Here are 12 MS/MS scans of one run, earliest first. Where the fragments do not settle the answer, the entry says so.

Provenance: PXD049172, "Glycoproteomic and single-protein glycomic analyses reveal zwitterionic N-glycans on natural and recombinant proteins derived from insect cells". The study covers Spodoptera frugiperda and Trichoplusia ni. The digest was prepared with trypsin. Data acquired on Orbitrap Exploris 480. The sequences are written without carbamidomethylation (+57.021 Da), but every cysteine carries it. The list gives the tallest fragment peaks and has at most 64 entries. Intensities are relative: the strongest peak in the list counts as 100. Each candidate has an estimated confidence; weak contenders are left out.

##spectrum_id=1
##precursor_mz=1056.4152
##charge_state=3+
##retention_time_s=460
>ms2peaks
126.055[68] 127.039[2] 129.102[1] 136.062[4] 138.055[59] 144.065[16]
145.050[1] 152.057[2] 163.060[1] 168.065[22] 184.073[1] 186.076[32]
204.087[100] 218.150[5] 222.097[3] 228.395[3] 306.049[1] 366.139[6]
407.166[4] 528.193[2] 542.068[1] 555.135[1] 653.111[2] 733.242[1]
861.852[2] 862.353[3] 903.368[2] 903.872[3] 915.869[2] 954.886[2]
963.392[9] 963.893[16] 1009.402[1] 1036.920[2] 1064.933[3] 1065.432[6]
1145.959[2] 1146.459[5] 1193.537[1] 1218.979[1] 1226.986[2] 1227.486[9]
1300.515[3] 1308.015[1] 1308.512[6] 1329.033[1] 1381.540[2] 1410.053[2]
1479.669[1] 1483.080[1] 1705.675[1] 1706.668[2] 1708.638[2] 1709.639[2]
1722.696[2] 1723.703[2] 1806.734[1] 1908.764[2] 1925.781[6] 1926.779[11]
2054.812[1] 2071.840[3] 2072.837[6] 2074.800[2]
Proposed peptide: none found

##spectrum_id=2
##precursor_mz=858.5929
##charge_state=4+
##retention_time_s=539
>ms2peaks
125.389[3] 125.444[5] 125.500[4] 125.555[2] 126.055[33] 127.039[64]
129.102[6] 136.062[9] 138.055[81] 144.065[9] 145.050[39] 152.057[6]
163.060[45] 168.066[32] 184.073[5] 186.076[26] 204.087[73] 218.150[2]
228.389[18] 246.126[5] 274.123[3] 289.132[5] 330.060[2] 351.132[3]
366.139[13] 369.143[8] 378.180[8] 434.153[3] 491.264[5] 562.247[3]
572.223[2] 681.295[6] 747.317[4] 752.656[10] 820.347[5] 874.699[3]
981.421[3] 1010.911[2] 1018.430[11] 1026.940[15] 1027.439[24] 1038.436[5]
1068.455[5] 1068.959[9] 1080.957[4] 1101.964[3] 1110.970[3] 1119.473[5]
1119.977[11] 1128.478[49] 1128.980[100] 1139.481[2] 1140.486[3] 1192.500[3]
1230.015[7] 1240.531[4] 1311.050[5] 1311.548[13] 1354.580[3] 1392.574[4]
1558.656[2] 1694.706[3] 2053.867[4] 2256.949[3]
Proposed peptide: unassigned

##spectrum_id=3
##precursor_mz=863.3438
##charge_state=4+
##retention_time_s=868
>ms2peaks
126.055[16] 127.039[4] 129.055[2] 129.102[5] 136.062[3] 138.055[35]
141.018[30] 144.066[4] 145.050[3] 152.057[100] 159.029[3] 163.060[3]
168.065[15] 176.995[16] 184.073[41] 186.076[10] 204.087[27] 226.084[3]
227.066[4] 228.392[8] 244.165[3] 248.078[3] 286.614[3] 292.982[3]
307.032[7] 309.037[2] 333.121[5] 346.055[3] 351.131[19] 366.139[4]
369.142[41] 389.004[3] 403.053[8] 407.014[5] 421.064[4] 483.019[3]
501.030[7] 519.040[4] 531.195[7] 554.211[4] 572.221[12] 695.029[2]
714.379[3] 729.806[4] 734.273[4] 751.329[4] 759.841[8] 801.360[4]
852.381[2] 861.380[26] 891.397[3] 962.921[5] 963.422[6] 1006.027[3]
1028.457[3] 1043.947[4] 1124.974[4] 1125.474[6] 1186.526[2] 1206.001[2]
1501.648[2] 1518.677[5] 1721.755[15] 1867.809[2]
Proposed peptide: AFN[+1930.6923]GTHCVEQAER picked at isotope +1 (0.90)
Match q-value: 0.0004
Stretches of unproven order: A1-N3, G4-T5, C7-R13
Annotated peaks: 891.40 y7, 1028.46 y8, 1186.53 y10, 138.06 ox HexNAc fragment, 144.07 ox HexNAc fragment, 168.07 ox HexNAc-2H2O, 186.08 ox HexNAc-H2O, 204.09 ox HexNAc, 366.14 ox HexHexNAc, 759.84 Y0++, 861.38 Y1++, 962.92 Y2++, 1043.95 Y3++, 1124.97 Y4++, 1206.00 Y5++, 1518.68 Y0, 1721.76 Y1, 1867.81 Y1+Fuc, 963.42 Y2++ isotope, 1125.47 Y4++ isotope

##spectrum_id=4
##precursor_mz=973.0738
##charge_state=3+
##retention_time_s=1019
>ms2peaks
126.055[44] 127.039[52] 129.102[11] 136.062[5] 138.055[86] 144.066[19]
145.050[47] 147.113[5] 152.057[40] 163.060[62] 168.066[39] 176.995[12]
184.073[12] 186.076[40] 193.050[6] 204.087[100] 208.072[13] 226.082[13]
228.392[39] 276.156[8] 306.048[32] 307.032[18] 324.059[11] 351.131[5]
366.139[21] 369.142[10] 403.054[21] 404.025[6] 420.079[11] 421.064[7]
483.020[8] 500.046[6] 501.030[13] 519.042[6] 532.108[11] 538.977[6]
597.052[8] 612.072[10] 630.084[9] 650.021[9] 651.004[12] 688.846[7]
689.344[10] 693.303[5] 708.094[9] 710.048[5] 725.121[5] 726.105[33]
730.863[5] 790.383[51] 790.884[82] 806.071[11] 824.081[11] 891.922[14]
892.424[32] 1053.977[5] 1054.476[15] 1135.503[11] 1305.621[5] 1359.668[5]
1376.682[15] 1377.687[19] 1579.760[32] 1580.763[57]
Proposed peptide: KKN[+1540.5285]NSDEAVDEK (0.90)
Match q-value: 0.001
Stretches of unproven order: N3-D10
Annotated peaks: 147.11 y1, 276.16 y2, 129.10 b2++, 138.06 ox HexNAc fragment, 144.07 ox HexNAc fragment, 168.07 ox HexNAc-2H2O, 186.08 ox HexNAc-H2O, 204.09 ox HexNAc, 366.14 ox HexHexNAc, 688.85 Y0++, 790.38 Y1++, 891.92 Y2++, 1053.98 Y4++, 1376.68 Y0, 1579.76 Y1, 689.34 Y0++ isotope, 790.88 Y1++ isotope, 1377.69 Y0 isotope, 1580.76 Y1 isotope

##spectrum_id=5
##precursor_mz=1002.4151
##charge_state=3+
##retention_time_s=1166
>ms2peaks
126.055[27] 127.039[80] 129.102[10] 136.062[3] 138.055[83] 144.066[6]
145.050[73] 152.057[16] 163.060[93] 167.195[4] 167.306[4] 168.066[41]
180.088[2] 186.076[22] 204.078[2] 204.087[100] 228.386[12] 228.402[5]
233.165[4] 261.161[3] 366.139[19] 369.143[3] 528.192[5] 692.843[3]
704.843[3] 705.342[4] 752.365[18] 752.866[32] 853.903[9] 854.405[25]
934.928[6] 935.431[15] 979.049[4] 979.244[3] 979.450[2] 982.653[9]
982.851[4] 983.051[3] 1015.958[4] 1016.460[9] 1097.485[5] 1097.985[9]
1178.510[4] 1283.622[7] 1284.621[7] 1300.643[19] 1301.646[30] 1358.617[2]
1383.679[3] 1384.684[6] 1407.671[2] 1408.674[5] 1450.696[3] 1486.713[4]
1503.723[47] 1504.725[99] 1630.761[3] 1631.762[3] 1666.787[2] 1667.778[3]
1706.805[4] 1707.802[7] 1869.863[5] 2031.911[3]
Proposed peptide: unidentified

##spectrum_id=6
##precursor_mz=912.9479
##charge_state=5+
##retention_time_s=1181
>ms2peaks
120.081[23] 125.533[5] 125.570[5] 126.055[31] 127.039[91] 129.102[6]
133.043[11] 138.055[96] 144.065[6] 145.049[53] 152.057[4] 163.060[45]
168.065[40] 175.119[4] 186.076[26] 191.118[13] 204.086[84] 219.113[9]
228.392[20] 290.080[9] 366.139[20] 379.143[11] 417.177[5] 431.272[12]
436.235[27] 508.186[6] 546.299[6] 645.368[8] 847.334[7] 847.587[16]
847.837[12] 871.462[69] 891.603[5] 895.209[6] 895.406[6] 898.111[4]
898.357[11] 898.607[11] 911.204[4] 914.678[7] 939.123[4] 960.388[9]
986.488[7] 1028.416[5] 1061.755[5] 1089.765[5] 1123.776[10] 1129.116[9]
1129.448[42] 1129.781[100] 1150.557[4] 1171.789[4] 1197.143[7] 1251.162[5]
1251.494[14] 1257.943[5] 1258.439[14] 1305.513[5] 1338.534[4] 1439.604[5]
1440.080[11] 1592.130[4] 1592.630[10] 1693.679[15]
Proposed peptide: not identified

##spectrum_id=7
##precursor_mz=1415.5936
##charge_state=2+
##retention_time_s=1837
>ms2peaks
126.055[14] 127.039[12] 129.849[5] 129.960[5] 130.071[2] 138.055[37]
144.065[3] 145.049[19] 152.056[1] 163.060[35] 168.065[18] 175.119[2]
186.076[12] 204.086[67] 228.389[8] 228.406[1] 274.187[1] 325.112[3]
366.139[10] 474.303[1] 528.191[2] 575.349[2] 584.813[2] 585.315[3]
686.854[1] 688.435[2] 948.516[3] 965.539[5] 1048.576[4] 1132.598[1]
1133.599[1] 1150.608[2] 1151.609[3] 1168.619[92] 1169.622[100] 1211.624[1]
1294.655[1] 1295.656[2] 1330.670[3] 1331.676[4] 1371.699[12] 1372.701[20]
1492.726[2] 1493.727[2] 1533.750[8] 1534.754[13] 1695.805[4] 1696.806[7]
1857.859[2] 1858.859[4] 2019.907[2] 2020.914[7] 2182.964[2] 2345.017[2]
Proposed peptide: YN[+1864.6342]ITTVVR (0.90)
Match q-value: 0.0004
Stretches of unproven order: Y1-N2, T5-V6
Annotated peaks: 175.12 y1, 274.19 y2, 474.30 y4, 575.35 y5, 688.44 y6, 138.06 ox HexNAc fragment, 144.07 ox HexNAc fragment, 168.07 ox HexNAc-2H2O, 186.08 ox HexNAc-H2O, 204.09 ox HexNAc, 366.14 ox HexHexNAc, 528.19 ox Hex2HexNAc, 584.81 Y1++, 965.54 Y0, 1168.62 Y1, 1371.70 Y2, 1533.75 Y3, 1695.81 Y4, 1857.86 Y5, 585.32 Y1++ isotope, 1169.62 Y1 isotope, 1372.70 Y2 isotope, 1534.75 Y3 isotope, 1696.81 Y4 isotope, 1858.86 Y5 isotope

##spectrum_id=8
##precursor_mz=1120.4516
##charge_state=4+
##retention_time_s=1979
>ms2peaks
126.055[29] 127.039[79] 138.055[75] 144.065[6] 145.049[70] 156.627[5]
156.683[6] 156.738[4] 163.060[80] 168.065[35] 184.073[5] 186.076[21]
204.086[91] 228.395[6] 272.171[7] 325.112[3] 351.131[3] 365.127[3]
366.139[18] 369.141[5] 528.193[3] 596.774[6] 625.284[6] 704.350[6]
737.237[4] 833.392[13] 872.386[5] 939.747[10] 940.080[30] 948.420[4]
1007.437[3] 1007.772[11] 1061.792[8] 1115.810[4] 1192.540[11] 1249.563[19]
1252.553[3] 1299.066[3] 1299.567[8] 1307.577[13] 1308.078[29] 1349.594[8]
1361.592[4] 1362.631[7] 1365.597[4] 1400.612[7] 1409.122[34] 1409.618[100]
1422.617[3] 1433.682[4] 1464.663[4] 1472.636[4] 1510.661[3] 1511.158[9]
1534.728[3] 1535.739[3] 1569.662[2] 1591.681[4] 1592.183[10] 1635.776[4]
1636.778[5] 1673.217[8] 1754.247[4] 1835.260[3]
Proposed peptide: FGCCPDN[+1864.6342]KTTALGPFDEGCSKPR (0.90)
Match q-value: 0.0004
Source protein: Hemolin (LOC118275461, A0A9R0EXC1)
Stretches of unproven order: F1-C3, C4-D6, N7-K8, A11-L12, P14-F15, G18-K21, P22-R23
Annotated peaks: 272.17 y2, 704.35 y6, 833.39 y7, 948.42 y8, 1192.54 y10, 596.77 y10++, 1249.56 y11, 625.28 y11++, 1433.68 y13, 1534.73 y14, 1635.78 y15, 365.13 b3, 737.24 b6, 1365.60 b12, 1422.62 b13, 138.06 ox HexNAc fragment, 144.07 ox HexNAc fragment, 168.07 ox HexNAc-2H2O, 186.08 ox HexNAc-H2O, 204.09 ox HexNAc, 366.14 ox HexHexNAc, 528.19 ox Hex2HexNAc, 939.75 Y1+++, 1007.44 Y2+++, 1307.58 Y0++, 1409.12 Y1++, 1510.66 Y2++, 1591.68 Y3++, 940.08 Y1+++ isotope, 1308.08 Y0++ isotope, 1409.62 Y1++ isotope, 1511.16 Y2++ isotope, 1535.74 y14 isotope, 1592.18 Y3++ isotope, 1636.78 y15 isotope

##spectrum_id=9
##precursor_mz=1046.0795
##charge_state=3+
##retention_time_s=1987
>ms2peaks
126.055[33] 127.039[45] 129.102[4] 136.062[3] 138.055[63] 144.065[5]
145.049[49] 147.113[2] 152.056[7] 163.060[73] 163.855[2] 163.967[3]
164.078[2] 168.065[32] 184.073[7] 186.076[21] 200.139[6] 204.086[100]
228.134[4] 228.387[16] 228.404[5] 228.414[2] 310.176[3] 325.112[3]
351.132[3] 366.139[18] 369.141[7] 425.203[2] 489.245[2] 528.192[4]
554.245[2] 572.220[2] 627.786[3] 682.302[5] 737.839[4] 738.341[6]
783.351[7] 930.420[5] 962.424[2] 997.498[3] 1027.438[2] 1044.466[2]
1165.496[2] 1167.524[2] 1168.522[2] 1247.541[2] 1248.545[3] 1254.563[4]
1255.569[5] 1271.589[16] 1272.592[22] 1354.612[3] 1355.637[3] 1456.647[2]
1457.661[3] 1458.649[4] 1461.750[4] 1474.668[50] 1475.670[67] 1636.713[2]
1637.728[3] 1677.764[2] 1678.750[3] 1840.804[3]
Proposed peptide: NLN[+1864.6342]FTGAEDYK (0.90)
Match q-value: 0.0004
Stretches of unproven order: N1-L2, G6-A7
Annotated peaks: 147.11 y1, 310.18 y2, 425.20 y3, 554.25 y4, 682.30 y6, 783.35 y7, 930.42 y8, 1044.47 y9, 228.13 b2, 489.25 b4, 962.42 b9, 129.10 y1-H2O, 1027.44 y9-NH3, 200.14 a2, 138.06 ox HexNAc fragment, 144.07 ox HexNAc fragment, 168.07 ox HexNAc-2H2O, 186.08 ox HexNAc-H2O, 204.09 ox HexNAc, 366.14 ox HexHexNAc, 528.19 ox Hex2HexNAc, 737.84 Y1++, 1271.59 Y0, 1474.67 Y1, 738.34 Y1++ isotope, 1272.59 Y0 isotope, 1475.67 Y1 isotope

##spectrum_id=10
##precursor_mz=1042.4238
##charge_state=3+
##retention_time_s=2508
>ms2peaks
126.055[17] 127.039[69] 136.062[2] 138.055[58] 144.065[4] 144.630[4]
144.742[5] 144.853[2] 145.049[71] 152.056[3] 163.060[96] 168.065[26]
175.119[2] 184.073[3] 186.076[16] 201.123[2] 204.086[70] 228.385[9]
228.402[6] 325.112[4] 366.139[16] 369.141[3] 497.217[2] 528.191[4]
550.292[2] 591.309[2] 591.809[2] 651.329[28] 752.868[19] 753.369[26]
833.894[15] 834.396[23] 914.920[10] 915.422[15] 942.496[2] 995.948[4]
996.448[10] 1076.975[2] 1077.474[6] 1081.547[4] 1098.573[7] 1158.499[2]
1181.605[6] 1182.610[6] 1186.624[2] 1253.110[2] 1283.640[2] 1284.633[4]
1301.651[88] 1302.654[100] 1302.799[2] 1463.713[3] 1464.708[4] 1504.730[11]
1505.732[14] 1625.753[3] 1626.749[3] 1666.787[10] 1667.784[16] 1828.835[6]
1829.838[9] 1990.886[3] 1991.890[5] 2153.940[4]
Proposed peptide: DLMHLN[+2026.6870]LSR (0.90)
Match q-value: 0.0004
Stretches of unproven order: D1-H4, L5-S8
Annotated peaks: 175.12 y1, 497.22 b4, 201.12 a2, 138.06 ox HexNAc fragment, 144.07 ox HexNAc fragment, 168.07 ox HexNAc-2H2O, 186.08 ox HexNAc-H2O, 204.09 ox HexNAc, 366.14 ox HexHexNAc, 528.19 ox Hex2HexNAc, 651.33 Y1++, 752.87 Y2++, 833.89 Y3++, 914.92 Y4++, 995.95 Y5++, 1098.57 Y0, 1301.65 Y1, 1504.73 Y2, 1666.79 Y3, 1828.84 Y4, 1990.89 Y5, 753.37 Y2++ isotope, 834.40 Y3++ isotope, 915.42 Y4++ isotope, 996.45 Y5++ isotope, 1302.65 Y1 isotope, 1505.73 Y2 isotope, 1667.78 Y3 isotope, 1829.84 Y4 isotope, 1991.89 Y5 isotope

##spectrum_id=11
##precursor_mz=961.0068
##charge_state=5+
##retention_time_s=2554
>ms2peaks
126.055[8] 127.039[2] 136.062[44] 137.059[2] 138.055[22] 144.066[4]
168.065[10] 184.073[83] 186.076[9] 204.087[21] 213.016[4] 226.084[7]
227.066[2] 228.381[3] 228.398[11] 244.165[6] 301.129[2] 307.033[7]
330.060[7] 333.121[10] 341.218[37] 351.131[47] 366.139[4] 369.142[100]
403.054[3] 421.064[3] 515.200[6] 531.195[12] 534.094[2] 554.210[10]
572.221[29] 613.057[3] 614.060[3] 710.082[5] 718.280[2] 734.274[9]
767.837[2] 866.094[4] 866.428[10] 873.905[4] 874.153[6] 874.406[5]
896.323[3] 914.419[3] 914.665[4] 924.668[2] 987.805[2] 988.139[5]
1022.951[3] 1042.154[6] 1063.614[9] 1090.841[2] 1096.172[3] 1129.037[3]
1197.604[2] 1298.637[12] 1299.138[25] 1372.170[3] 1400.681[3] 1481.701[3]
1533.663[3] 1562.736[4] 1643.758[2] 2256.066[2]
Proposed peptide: HYTNYSLHNAEPADNLLVPPK carrying about 2408 Da of N-glycan of unsettled composition (0.90)
Annotated peaks: 244.17 y2, 341.22 y3, 1063.61 y10, 301.13 b2, 138.06 ox HexNAc fragment, 144.07 ox HexNAc fragment, 168.07 ox HexNAc-2H2O, 186.08 ox HexNAc-H2O, 204.09 ox HexNAc, 366.14 ox HexHexNAc, 866.09 Y1+++, 987.81 Y3+++, 1298.64 Y1++, 866.43 Y1+++ isotope, 988.14 Y3+++ isotope, 1299.14 Y1++ isotope

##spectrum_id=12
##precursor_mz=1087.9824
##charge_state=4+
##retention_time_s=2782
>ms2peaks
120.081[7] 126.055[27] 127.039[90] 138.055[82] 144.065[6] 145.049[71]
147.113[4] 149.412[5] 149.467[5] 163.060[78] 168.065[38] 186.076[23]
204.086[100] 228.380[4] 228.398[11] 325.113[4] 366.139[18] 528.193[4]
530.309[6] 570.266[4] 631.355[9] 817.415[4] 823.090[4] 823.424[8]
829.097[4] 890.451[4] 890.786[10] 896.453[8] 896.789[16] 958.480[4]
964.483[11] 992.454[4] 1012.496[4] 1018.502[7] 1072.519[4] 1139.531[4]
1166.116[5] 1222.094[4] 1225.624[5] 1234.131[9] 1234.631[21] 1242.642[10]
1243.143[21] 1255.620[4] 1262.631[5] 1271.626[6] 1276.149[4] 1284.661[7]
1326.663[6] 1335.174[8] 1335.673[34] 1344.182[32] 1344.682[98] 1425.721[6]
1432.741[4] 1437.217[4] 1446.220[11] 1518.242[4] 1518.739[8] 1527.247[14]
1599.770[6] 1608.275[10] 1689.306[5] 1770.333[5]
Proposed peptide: QNDAVRPNNFVAVN[+1864.6342]NTVTHFVK (0.90)
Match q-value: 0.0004
Stretches of unproven order: Q1-V11, N14-V17, H19-V21
Annotated peaks: 147.11 y1, 530.31 y4, 631.36 y5, 1255.62 b11, 1326.66 b12, 1425.72 b13, 992.45 b9-NH3, 1139.53 b10-NH3, 570.27 b10-NH3++, 138.06 ox HexNAc fragment, 144.07 ox HexNAc fragment, 168.07 ox HexNAc-2H2O, 186.08 ox HexNAc-H2O, 204.09 ox HexNAc, 366.14 ox HexHexNAc, 528.19 ox Hex2HexNAc, 896.45 Y1+++, 1242.64 Y0++, 1344.18 Y1++, 120.08 Imm-F, 896.79 Y1+++ isotope, 1243.14 Y0++ isotope, 1344.68 Y1++ isotope